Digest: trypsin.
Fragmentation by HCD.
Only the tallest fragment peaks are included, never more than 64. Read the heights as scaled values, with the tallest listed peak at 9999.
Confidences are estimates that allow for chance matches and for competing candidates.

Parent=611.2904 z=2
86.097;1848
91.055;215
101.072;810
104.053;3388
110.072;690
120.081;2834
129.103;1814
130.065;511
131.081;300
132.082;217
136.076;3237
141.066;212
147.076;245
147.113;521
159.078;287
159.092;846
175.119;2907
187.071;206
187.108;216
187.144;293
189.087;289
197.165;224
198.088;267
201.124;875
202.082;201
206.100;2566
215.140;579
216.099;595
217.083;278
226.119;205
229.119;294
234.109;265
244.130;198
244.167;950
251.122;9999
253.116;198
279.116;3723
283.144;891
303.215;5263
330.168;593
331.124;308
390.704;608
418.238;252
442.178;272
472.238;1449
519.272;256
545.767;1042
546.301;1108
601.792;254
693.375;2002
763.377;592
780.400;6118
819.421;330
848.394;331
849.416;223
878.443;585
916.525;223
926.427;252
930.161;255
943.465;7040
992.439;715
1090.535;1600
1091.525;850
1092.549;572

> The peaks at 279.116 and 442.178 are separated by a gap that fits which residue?
The two peaks differ by 163.062; this matches tyrosine (Y), residue mass 163.063.

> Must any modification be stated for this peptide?
No, nothing to report.

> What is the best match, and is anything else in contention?
MFYSFQDKR
Chance of being right: 99%

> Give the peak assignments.
- 175.119: y(1)
- 303.215: y(2)
- 418.238: y(3)
- 546.301: y(4)
- 693.375: y(5)
- 780.400: y(6)
- 390.704: y(6) 2+
- 943.465: y(7)
- 472.238: y(7) 2+
- 1090.535: y(8)
- 545.767: y(8) 2+
- 279.116: b(2)
- 442.178: b(3)
- 763.377: y(6)-NH3
- 251.122: a(2)
- 244.130: internal DK
- 101.072: immonium Q
- 104.053: immonium M
- 120.081: immonium F
- 136.076: immonium Y

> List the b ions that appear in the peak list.
b2 and b3.

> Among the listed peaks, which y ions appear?
y1, y2, y3, y4, y5, y6, y7 and y8.

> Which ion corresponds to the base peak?
m/z 251.122 is identified as a(2), representing the first 2 residues (MF), charge 1+, minus CO.

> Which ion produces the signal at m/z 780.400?
The ion observed at m/z 780.400 is y(6). It represents the last 6 residues (SFQDKR), charge 1+.